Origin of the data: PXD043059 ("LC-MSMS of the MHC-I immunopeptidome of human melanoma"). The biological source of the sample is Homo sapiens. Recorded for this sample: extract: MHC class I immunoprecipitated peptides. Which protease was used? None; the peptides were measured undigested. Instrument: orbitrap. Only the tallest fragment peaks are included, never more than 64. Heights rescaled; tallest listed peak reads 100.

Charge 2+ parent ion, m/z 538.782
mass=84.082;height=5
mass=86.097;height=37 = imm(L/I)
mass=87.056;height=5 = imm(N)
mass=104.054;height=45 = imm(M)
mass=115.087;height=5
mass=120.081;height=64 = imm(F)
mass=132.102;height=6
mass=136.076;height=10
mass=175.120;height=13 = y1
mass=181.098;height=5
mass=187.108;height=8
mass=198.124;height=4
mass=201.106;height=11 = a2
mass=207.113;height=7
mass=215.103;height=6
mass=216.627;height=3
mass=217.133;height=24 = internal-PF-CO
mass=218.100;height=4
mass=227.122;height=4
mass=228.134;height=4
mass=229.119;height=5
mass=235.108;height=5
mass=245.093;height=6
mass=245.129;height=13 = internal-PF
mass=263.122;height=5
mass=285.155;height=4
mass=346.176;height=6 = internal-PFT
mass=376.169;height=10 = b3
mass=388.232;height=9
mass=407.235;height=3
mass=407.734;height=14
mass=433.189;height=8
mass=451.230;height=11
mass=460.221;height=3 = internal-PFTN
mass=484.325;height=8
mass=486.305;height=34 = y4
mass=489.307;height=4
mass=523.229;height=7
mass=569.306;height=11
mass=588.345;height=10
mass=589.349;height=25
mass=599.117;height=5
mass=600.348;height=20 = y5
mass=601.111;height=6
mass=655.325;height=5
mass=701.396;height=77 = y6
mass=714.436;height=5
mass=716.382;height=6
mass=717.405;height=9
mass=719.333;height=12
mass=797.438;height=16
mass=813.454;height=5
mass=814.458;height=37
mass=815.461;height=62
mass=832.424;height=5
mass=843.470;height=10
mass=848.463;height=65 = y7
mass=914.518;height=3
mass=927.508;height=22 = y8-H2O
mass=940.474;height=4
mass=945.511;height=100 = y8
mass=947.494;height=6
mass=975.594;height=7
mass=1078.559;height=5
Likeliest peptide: MPFTNPLTR, 0.99
PTMs: none; Calculated mass: 1075.5485 Da; Matched intensity: 57%; Backbone bonds with an ion: 6 of 8; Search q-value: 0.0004; Protein match: Acyl-CoA dehydrogenase family member 10 (ACAD10, Q6JQN1); Location: 608-616; Species: Homo sapiens